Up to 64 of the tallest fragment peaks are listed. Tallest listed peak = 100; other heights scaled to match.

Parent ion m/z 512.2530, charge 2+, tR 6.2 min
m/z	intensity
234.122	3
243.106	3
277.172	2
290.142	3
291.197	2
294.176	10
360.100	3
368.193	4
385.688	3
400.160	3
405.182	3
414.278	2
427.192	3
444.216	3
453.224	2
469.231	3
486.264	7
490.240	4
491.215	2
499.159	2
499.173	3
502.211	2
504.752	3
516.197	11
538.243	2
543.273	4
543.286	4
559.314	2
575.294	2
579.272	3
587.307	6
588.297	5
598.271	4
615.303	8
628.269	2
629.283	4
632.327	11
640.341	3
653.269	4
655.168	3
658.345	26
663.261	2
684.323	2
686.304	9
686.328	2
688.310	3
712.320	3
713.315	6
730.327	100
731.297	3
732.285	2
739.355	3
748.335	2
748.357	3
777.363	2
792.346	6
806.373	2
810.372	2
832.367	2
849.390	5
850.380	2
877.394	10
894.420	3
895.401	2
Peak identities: 294.176 [y2+ +FK], 538.243 [y4+ +ED], 653.269 [y5+ +D], 486.264 [b4+], 615.303 [b5+ +E], 730.327 [b6+ +D], 877.394 [b7+ +F], 792.346 [y6-NH3+], 469.231 [b4-NH3+], 598.271 [b5-NH3+], 712.320 [b6-H2O+], 587.307 [a5+], 360.100 [internal-DED], 516.197 [internal-RDED]
Candidate: TIRDEDFK, probability 0.98
PTMs: none
Calculated mass: 1022.5033 Da
Precursor mass error: -11.5 ppm
Matched intensity: 50%
Precursor neutral mass: 1022.491 Da
Order taken from the database: T1-R3

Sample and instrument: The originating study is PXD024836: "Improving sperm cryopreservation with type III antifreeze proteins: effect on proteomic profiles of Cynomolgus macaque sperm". Sample details: organism: Macaca fascicularis; material: sperm. Digestion of the proteins employed trypsin. The experiment used timsTOF Pro as its mass spectrometer.